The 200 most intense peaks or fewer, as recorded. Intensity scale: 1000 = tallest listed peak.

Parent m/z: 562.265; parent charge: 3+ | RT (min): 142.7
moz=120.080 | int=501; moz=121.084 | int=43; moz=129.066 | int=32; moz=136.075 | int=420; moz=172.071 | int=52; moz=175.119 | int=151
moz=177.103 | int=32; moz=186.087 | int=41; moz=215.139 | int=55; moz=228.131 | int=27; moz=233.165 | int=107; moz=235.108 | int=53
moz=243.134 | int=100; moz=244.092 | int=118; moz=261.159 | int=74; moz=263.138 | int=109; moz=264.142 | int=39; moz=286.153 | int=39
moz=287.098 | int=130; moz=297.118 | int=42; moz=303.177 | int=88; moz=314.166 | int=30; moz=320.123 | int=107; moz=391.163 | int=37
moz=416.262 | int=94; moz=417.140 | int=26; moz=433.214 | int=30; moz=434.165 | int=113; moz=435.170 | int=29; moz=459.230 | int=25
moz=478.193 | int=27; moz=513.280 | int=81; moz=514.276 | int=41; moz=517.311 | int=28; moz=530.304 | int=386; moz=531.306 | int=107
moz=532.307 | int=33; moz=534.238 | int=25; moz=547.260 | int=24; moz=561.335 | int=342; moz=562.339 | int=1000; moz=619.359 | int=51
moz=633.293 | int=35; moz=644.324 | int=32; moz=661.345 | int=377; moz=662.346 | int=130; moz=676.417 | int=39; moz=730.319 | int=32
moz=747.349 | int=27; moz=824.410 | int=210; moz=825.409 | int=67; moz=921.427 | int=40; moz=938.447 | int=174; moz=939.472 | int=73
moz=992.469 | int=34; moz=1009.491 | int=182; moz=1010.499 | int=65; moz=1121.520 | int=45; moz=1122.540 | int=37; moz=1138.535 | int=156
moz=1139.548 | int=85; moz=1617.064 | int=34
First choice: (carb)-AGDFLEANYMNLQR (0.80)
Assigned peaks: 120.080 immonium F, 121.084 immonium F iso1, 136.075 immonium Y, 172.071 b2, 175.119 y1, 186.087 internal-AN, 215.139 internal-LE-CO, 233.165 internal-FL-CO, 243.134 internal-LE, 261.159 internal-FL, 286.153 y2-NH3, 287.098 b3, 303.177 y2, 320.123 internal-GDF, 416.262 y3, 434.165 b4, 435.170 b4 iso1, 478.193 internal-EANY, 513.280 y4-NH3, 530.304 y4, 531.306 y4 iso1, 532.307 y4 iso2, 644.324 y5-NH3, 661.345 y5, 662.346 y5 iso1, 824.410 y6, 825.409 y6 iso1, 921.427 y7-NH3, 938.447 y7, 992.469 y8-NH3, 1009.491 y8, 1010.499 y8 iso1, 1138.535 y9, 1139.548 y9 iso1

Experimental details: The sample was prepared from Homo sapiens. Sample conditions: material: L-PRF conditioned medium; extract: conditioned medium, 3 kDa ultrafiltration. Proteins were subjected to digestion with trypsin. Tandem mass spectra were obtained on LTQ Orbitrap Elite by means of HCD fragmentation.